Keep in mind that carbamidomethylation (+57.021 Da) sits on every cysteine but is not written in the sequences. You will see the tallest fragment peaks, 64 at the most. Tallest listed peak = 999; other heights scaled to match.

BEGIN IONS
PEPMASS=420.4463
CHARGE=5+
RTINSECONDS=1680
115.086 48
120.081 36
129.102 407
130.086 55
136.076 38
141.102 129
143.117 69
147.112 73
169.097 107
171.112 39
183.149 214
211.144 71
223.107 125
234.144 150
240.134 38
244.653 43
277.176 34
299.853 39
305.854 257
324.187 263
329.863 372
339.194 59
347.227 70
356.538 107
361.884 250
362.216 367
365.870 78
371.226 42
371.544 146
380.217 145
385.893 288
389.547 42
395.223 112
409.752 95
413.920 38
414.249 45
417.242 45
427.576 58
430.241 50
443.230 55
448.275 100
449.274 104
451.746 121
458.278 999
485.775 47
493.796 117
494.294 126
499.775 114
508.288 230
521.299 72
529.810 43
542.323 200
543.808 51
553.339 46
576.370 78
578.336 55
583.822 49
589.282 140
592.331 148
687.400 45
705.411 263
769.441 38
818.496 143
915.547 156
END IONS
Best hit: KCKVSNKGLPAPIEKTISK
ID confidence: secure, 99%
Modifications: only the fixed ones; Chemical formula: C92H164N26O27S; Matched intensity: 67%; Backbone bonds with an ion: 11 of 18; Organism: Homo sapiens; Precursor neutral mass: 2097.195 Da
Marked peaks: 129.102 (y1-H2O); 130.086 (y1-NH3); 141.102 (int PA-CO); 143.117 (int GL-CO); 147.112 (y1); 169.097 (int PA); 171.112 (int GL); 183.149 (int LP-CO); 211.144 (int LP); 234.144 (y2); 305.854 (y8(3+)); 339.194 (b9(3+)); 347.227 (y3); 361.884 (y10(3+)); 371.226 (int IEK); 371.544 (b10(3+)); 395.223 (b11(3+)); 409.752 (y7(2+)); 427.576 (b12(3+)); 443.230 (b8-NH3(2+)); 448.275 (y4); 449.274 (y8-H2O(2+)); 451.746 (b8(2+)); 458.278 (y8(2+)); 493.796 (y9(2+)); 494.294 (y9(2+) isotope); 499.775 (b9-NH3(2+)); 508.288 (b9(2+)); 542.323 (y10(2+)); 576.370 (y5); 583.822 (b11-NH3(2+)); 592.331 (b11(2+)); 687.400 (y6-H2O); 705.411 (y6); 818.496 (y7); 915.547 (y8)

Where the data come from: Source species: Homo sapiens. Fragmentation | HCD.